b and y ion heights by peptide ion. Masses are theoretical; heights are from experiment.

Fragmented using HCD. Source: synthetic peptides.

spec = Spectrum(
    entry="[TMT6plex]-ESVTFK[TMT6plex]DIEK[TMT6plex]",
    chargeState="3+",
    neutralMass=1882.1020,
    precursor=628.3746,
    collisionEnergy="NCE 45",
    peaks=[(359.213, 83, "b1"), (376.276, 84, "y1"), (446.245, 100, "b2"), (505.318, 50, "y2"), (545.313, 57, "b3"), (545.847, 5, "y5 2+"), (575.847, 6, "b6 2+"), (618.402, 72, "y3"), (633.361, 51, "b7 2+"), (646.361, 57, "b4"), (669.905, 10, "y7 2+"), (689.903, 4, "b8 2+"), (719.440, 3, "y8 2+"), (733.429, 45, "y4"), (754.424, 5, "b9 2+"), (762.956, 8, "y9 2+"), (793.429, 23, "b5"), (1237.756, 2, "y6"), (1265.714, 3, "b7")]
)

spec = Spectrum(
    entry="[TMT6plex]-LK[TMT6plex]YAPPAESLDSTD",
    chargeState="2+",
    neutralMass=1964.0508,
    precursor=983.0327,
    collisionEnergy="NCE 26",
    peaks=[(235.092, 3, "y2"), (322.124, 2, "y3"), (343.254, 3, "b1"), (437.151, 1, "y4"), (550.235, 2, "y5"), (600.381, 6, "b7 2+"), (637.268, 3, "y6"), (664.903, 21, "b8 2+"), (700.512, 4, "b2"), (708.419, 19, "b9 2+"), (764.961, 24, "b10 2+"), (766.310, 2, "y7"), (822.474, 100, "b11 2+"), (863.576, 9, "b3"), (865.990, 50, "b12 2+"), (916.514, 29, "b13 2+"), (934.400, 4, "y9"), (934.613, 54, "b4"), (1031.453, 39, "y10"), (1031.665, 2, "b5"), (1102.490, 3, "y11"), (1199.755, 3, "b7"), (1328.798, 5, "b8"), (1415.830, 2, "b9"), (1528.914, 1, "b10")]
)

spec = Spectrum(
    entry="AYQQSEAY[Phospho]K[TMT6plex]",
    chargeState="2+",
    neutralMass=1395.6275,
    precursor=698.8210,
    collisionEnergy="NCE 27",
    peaks=[(235.108, 26, "b2"), (363.166, 40, "b3"), (376.276, 35, "y1"), (410.196, 5, "y4 2+"), (453.712, 7, "y5 2+"), (491.225, 25, "b4"), (517.742, 16, "y6 2+"), (578.257, 16, "b5"), (581.771, 40, "y7 2+"), (619.305, 44, "y2"), (663.302, 10, "y8 2+"), (690.343, 100, "y3"), (707.299, 7, "b6"), (778.337, 5, "b7"), (819.385, 23, "y4"), (906.417, 83, "y5"), (1021.366, 5, "b8"), (1034.476, 11, "y6")]
)

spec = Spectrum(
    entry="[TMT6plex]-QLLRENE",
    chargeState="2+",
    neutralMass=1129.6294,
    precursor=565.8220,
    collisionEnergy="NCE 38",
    peaks=[(148.060, 6, "y1"), (262.103, 12, "y2"), (358.229, 55, "b1"), (370.753, 50, "b4 2+"), (435.274, 20, "b5 2+"), (471.313, 100, "b2"), (492.295, 50, "b6 2+"), (547.247, 10, "y4"), (584.397, 68, "b3"), (660.331, 19, "y5"), (773.415, 48, "y6")]
)

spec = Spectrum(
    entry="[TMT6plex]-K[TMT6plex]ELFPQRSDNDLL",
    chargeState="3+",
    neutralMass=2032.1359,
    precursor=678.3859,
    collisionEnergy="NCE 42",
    peaks=[(132.102, 12, "y1"), (245.186, 4, "y2"), (294.218, 13, "b1 2+"), (358.739, 100, "b2 2+"), (415.281, 54, "b3 2+"), (488.815, 58, "b4 2+"), (537.342, 5, "b5 2+"), (587.428, 6, "b1"), (601.371, 14, "b6 2+"), (716.471, 16, "b2"), (780.451, 13, "b9 2+"), (829.555, 8, "b3"), (837.472, 5, "b10 2+"), (894.986, 13, "b11 2+"), (976.623, 8, "b4"), (1057.527, 14, "y9"), (1204.596, 5, "y10"), (1317.680, 4, "y11"), (1446.722, 2, "y12")]
)

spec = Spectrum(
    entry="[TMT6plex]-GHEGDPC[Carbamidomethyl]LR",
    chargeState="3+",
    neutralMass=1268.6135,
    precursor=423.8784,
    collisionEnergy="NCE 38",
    peaks=[(175.119, 23, "y1"), (212.629, 31, "b2 2+"), (273.147, 16, "y4 2+"), (277.150, 17, "b3 2+"), (287.192, 24, "b1"), (288.203, 11, "y2"), (305.661, 20, "b4 2+"), (363.174, 26, "b5 2+"), (424.251, 68, "b2"), (448.234, 22, "y3"), (545.286, 100, "y4"), (553.293, 2, "b3"), (610.315, 4, "b4"), (660.313, 2, "y5"), (717.335, 4, "y6"), (725.342, 9, "b5"), (846.377, 2, "y7")]
)

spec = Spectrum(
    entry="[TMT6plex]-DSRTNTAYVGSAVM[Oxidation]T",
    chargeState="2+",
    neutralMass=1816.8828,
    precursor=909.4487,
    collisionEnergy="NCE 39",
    peaks=[(120.066, 5, "y1"), (267.101, 55, "y2"), (345.197, 57, "b1"), (366.169, 6, "y3"), (432.229, 7, "b2"), (488.256, 56, "b7 2+"), (569.788, 100, "b8 2+"), (588.330, 7, "b3"), (619.322, 47, "b9 2+"), (647.833, 82, "b10 2+"), (689.378, 2, "b4"), (691.349, 98, "b11 2+"), (726.868, 42, "b12 2+"), (776.402, 10, "b13 2+"), (803.421, 3, "b5"), (904.469, 4, "b6"), (975.506, 11, "b7"), (1138.569, 13, "b8"), (1237.637, 3, "b9"), (1294.659, 5, "b10"), (1381.691, 5, "b11"), (1452.728, 6, "b12")]
)

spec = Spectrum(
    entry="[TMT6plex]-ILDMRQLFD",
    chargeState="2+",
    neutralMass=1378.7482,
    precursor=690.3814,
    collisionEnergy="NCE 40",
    peaks=[(281.113, 14, "y2"), (343.254, 36, "b1"), (429.757, 27, "b5 2+"), (456.338, 19, "b2"), (493.786, 15, "b6 2+"), (550.328, 8, "b7 2+"), (571.365, 100, "b3"), (623.863, 9, "b8 2+"), (678.357, 5, "y5"), (702.406, 17, "b4"), (809.397, 96, "y6"), (858.507, 6, "b5"), (924.424, 4, "y7"), (1037.508, 10, "y8")]
)

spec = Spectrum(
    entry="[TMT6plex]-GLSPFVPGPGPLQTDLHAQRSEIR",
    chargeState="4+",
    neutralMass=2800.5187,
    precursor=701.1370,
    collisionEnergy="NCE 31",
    peaks=[(175.119, 2, "y1"), (288.203, 9, "y2"), (400.276, 3, "b2"), (487.308, 16, "b3"), (555.312, 16, "y9 2+"), (574.308, 3, "y15 3+"), (606.659, 44, "y16 3+"), (612.826, 1, "y10 2+"), (625.666, 13, "y17 3+"), (658.017, 85, "y18 3+"), (663.350, 4, "y11 2+"), (691.040, 3, "y19 3+"), (727.379, 6, "y12 2+"), (731.429, 75, "b5"), (783.921, 2, "y13 2+"), (830.497, 61, "b6"), (832.447, 17, "y14 2+"), (860.958, 11, "y15 2+"), (909.484, 23, "y16 2+"), (937.995, 22, "y17 2+"), (984.572, 4, "b8"), (986.522, 100, "y18 2+"), (1036.056, 1, "y19 2+"), (1109.617, 4, "y9")]
)

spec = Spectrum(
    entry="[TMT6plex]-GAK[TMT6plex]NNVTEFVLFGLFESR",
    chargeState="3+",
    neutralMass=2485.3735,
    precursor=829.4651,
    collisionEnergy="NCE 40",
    peaks=[(120.081, 28, "immonium F"), (175.119, 24, "y1"), (262.151, 43, "y2"), (287.192, 7, "b1"), (391.194, 5, "y3"), (415.268, 11, "b4 2+"), (472.290, 63, "b5 2+"), (521.824, 32, "b6 2+"), (538.262, 8, "y4"), (572.348, 34, "b7 2+"), (636.869, 100, "b8 2+"), (651.346, 5, "y5"), (708.367, 25, "y6"), (710.403, 63, "b9 2+"), (715.487, 3, "b3"), (759.938, 32, "b10 2+"), (816.480, 12, "b11 2+"), (855.436, 34, "y7"), (890.014, 1, "b12 2+"), (918.525, 4, "b13 2+"), (943.573, 9, "b5"), (968.520, 37, "y8"), (1042.641, 4, "b6"), (1067.588, 17, "y9"), (1100.602, 2, "y17 2+"), (1143.689, 2, "b7"), (1156.638, 6, "b17 2+"), (1214.657, 19, "y10"), (1272.731, 6, "b8"), (1343.699, 10, "y11"), (1419.800, 3, "b9"), (1444.747, 15, "y12"), (1543.816, 3, "y13"), (1657.858, 1, "y14")]
)

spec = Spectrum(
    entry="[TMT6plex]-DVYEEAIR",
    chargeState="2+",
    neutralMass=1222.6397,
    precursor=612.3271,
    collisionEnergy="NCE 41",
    peaks=[(175.119, 100, "y1"), (288.203, 7, "y2"), (345.197, 63, "b1"), (359.240, 42, "y3"), (444.266, 46, "b2"), (488.283, 30, "y4"), (607.329, 49, "b3"), (617.325, 7, "y5"), (736.371, 69, "b4"), (780.389, 16, "y6"), (865.414, 85, "b5"), (879.457, 61, "y7"), (936.451, 39, "b6"), (1049.535, 7, "b7")]
)